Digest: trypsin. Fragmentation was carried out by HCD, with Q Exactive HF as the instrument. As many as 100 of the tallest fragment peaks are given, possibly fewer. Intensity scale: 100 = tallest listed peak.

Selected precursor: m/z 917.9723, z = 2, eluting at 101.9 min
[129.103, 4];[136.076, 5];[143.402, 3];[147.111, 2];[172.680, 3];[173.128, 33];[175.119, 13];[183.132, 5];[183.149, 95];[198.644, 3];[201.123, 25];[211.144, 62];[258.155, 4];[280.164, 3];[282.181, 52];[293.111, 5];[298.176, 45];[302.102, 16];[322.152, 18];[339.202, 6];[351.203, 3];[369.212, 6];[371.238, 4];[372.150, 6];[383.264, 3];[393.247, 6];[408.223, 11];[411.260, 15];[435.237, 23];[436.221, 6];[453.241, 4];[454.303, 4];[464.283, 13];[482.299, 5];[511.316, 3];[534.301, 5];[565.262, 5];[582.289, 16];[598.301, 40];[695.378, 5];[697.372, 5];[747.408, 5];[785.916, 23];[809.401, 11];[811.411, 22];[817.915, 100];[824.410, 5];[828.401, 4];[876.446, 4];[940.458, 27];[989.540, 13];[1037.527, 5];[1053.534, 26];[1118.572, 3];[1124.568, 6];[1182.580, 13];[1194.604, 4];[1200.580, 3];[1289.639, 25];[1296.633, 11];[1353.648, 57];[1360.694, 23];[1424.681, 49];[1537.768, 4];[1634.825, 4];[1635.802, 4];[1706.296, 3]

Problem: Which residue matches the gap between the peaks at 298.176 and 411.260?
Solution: The peaks are 113.084 apart, matching leucine or isoleucine (L/I) with residue mass 113.084.

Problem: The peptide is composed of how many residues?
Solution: Residue count: 16.

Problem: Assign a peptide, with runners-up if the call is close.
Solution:
1. SLPIAGNELENVYLM[+15.9949]R: 0.99

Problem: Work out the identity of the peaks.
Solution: Y immonium = 136.076; a2 = 173.128; y1 = 175.119; int LP-CO = 183.149; b2 = 201.123; int LP = 211.144; y2-CH4SO = 258.155; b3-H2O = 280.164; int PIA = 282.181; b3 = 298.176; y2 = 322.152; int PIAG = 339.202; y3-CH4SO = 371.238; int AGNE = 372.150; a4 = 383.264; b4-H2O = 393.247; b4 = 411.260; y3 = 435.237; a5 = 454.303; b5-H2O = 464.283; b5 = 482.299; y4-CH4SO = 534.301; int PIAGNE = 582.289; y4 = 598.301; y5 = 697.372; y14-CH4SO++ = 785.916; y14-NH3++ = 809.401; y6 = 811.411; y14++ = 817.915; y7 = 940.458; y8-CH4SO = 989.540; y8 = 1053.534; y9 = 1182.580; y11-CH4SO = 1289.639; y10 = 1296.633; y11 = 1353.648; y12 = 1424.681; y13 = 1537.768; y14 = 1634.825

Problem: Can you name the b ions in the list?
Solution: b2, b3, b4 and b5.

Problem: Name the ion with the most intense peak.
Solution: mz=817.915; ion=y14++; description=the last 14 residues (PIAGNELENVYLMR), charge 2+

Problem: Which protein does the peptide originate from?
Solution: FAD-dependent oxidoreductase (BSQ49_09185, A0A3S6QVU3, Liquorilactobacillus hordei), residues 131 to 146.